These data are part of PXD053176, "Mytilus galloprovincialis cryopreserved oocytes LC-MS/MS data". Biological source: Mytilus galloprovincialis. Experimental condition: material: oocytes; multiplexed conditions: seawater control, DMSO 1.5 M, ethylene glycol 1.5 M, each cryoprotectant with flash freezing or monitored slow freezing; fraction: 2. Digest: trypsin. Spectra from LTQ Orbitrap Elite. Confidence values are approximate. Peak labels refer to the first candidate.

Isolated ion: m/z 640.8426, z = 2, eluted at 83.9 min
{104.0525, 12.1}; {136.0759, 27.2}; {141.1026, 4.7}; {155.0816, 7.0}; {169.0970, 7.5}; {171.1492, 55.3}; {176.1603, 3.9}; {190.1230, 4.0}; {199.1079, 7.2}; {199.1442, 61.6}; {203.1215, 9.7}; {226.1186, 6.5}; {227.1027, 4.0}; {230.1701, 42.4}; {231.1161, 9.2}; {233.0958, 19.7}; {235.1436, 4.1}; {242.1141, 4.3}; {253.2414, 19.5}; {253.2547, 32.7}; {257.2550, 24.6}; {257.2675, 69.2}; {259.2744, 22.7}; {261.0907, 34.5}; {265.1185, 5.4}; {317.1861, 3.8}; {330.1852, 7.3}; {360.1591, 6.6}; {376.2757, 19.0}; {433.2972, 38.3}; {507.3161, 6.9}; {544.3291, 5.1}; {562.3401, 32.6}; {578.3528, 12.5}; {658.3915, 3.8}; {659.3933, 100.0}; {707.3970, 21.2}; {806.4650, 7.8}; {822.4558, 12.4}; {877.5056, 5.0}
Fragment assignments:
Imm-M 104.0525
Imm-Y 136.0759
a2+ 171.1492
int(PE-CO) 199.1079
b2+ 199.1442
int(VM-CO) 203.1215
int(PE) 227.1027
cleaved tag 230.1701
int(VM) 231.1161
int(ME-CO) 233.0958
int(ME) 261.0907
b3+ 330.1852
int(VME) 360.1591
y1+ 376.2757
y2+ 433.2972
y3-H2O+ 544.3291
y3+ 562.3401
y4+ 659.3933
y5+ 822.4558
Candidate sequences:
* VVMEYPEGK[TMT6plex] 99%
Modifications: a TMT 6/10/11-plex tag on K9 | Chemical formula: C55[13C]4H94N11[15N]O17S | Precursor mass error: +1.7 ppm | Explained intensity: 65% | Neutral mass: 1279.671 Da